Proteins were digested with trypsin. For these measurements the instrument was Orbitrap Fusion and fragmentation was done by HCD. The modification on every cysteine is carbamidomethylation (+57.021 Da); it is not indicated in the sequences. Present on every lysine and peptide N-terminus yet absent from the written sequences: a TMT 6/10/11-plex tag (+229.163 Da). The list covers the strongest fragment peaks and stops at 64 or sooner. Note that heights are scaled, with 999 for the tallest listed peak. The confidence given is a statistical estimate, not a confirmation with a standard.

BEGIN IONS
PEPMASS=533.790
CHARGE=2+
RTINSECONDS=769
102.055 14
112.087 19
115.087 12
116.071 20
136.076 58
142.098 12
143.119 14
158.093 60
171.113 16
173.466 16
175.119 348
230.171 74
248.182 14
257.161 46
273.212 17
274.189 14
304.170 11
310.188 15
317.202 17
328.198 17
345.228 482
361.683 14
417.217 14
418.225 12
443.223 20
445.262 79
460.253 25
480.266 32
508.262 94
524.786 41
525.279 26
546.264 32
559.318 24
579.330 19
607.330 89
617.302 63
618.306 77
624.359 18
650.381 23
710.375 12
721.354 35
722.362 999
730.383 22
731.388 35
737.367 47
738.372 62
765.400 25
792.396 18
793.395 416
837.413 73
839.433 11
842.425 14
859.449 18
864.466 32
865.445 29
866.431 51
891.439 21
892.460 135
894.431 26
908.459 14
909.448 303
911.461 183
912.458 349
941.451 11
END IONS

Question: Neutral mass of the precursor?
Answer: First m/z − 1.00728, then × 2: 1065.565 Da.

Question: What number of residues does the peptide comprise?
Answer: Its length is 7 residues.

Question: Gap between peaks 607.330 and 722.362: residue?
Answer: Observed difference: 115.032. Matching residue: aspartate (D). Residue mass: 115.027.

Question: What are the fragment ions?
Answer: 175.119 y1 | 274.189 y2 | 345.228 y3 | 460.253 y4 | 559.318 y5 | 508.262 b2 | 607.330 b3 | 722.362 b4 | 793.395 b5 | 892.460 b6 | 158.093 y1-17 | 257.161 y2-17 | 328.198 y3-17 | 443.223 y4-17 | 317.202 a1 | 480.266 a2 | 579.330 a3 | 765.400 a5 | 864.466 a6 | 524.786 p-18(2+) | 525.279 p-17(2+) | 143.119 int AV-28 | 171.113 int AV | 112.087 imm(R-17) | 136.076 imm(Y) | 230.171 tag ion

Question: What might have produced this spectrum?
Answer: DYVDAVR - 95%

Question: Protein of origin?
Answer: ADP-ribosylglycohydrolase (CHLRE_11g477950v5, A0A2K3D8I0), residues 275 to 281.

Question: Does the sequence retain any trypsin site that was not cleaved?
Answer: The peptide contains none.

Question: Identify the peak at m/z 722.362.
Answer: mz=722.362; ion=b4; description=the first 4 residues (DYVD), charge 1+

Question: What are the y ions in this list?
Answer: y1, y2, y3, y4 and y5.